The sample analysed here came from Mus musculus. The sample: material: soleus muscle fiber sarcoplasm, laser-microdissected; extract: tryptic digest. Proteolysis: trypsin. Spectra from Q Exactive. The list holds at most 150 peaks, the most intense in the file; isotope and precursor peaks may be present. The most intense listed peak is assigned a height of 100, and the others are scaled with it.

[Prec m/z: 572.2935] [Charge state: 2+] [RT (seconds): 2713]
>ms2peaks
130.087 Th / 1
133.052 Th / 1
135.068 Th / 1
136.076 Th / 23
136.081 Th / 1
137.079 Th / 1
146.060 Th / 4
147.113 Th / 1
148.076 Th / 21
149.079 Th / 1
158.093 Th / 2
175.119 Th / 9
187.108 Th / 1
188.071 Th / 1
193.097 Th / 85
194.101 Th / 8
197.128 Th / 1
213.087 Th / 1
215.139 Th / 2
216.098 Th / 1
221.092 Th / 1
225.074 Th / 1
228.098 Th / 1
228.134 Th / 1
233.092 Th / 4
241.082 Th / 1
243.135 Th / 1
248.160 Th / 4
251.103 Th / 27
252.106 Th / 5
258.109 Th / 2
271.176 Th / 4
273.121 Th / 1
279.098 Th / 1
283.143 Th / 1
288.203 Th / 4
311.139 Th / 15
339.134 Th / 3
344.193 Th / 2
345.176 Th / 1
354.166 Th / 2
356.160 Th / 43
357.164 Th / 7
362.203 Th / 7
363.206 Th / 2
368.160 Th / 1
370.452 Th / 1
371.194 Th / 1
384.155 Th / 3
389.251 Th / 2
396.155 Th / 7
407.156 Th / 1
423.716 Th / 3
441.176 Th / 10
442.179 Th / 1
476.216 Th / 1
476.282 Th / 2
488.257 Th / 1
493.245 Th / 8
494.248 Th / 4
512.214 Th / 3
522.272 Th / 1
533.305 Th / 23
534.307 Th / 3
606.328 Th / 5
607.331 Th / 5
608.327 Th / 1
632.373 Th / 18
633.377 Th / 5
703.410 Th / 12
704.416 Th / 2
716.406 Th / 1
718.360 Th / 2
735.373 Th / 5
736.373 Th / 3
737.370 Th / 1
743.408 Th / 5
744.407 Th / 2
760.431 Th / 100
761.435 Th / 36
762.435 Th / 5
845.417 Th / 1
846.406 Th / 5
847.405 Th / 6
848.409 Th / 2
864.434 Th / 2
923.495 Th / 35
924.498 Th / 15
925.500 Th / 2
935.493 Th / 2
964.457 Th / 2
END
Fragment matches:
  175.12 y1 +R
  288.20 y2 +L
  389.25 y3 +T
  476.28 y4 +S
  533.31 y5 +G
  632.37 y6 +V
  703.41 y7 +A
  760.43 y8 +G
  923.50 y9 +Y
  221.09 b1 +[Carbamidomethyl]-Y
  384.16 b2 +Y
  441.18 b3 +G
  512.21 b4 +A
  158.09 y1-17
  271.18 y2-17
  743.41 y8-17
  193.10 a1
  356.16 a2
  197.13 internal TL-18
  215.14 internal TL
  228.13 internal GAV
  345.18 internal VGST
  136.08 imm Y
  137.08 imm Y isotope
  194.10 a1 isotope
  357.16 a2 isotope
  442.18 b3 isotope
  534.31 y5 isotope
  633.38 y6 isotope
  704.42 y7 isotope
  744.41 y8-17 isotope
  761.44 y8 isotope
  762.44 y8 2nd isotope
  924.50 y9 isotope
  925.50 y9 2nd isotope
Hits:
1) [Carbamidomethyl]-YYGAVGSTLR - probable, 85%
Mods: carbamidomethylation on the N-terminus; Elemental formula: C51H78N14O16; Theoretical neutral mass: 1142.5720 Da; Precursor error: +0.4 ppm; Explained intensity: 72%; Bond coverage: 9 of 9; Source protein: Titin (Ttn, A2ASS6); Organism: Mus musculus